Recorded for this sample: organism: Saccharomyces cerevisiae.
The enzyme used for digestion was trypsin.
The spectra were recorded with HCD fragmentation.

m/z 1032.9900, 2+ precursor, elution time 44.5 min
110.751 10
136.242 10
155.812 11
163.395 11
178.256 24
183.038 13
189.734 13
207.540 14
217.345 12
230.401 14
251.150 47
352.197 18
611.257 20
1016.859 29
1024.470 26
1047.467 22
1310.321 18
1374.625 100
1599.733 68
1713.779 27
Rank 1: LHTNPQPTETSEAQNQNR
Reliability: fairly high, 90%
Molecular formula: C83H133N29O33; Calculated mass: 2063.9621 Da; Mass error: +1.6 ppm; Matched intensity: 56%; Bonds covered: 4 of 17; Order not fixed by the main ion series: L1-H2, P5-Q6, P7-R18
Peak annotations:
y12: 1374.625
y14: 1599.733
y15: 1713.779
b2: 251.150
b3: 352.197
prec-NH3++: 1024.470